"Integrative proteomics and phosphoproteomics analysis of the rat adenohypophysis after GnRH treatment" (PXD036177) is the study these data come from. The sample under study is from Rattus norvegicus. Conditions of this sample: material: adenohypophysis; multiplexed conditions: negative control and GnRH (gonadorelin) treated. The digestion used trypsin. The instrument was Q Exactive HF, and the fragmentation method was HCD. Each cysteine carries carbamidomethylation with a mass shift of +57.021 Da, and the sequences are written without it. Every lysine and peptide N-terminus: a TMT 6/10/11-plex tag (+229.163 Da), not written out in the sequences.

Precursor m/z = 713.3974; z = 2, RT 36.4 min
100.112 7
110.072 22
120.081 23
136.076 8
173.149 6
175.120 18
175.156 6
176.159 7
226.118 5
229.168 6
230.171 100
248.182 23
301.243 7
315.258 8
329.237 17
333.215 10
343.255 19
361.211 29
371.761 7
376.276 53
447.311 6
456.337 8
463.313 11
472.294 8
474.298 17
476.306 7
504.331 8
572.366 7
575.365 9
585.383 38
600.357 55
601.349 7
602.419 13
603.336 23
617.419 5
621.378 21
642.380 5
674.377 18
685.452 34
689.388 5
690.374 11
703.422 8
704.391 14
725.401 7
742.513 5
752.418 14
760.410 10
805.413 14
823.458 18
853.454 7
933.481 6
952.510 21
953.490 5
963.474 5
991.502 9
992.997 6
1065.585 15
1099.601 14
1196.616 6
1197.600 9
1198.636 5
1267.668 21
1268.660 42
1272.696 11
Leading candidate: MLEAMGTSK
Match confidence: confident, 99%
PTMs: only the fixed ones | Molecular formula: C55[13C]8H110N12[15N]2O18S2 | Mass error: +2.1 ppm | Share of listed intensity explained: 40% | Bond coverage: 7 of 8 | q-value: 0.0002 | Residues the ladder does not order: G6-T7
Fragment annotation: 230.171: whole tag | 333.215: a1 | 361.211: b1 | 376.276: y1 | 463.313: y2 | 474.298: b2 | 603.336: b3 | 621.378: y4 | 674.377: b4 | 704.391: precursor-H2O++ | 752.418: y5 | 805.413: b5 | 823.458: y6 | 952.510: y7 | 963.474: b7 | 1065.585: y8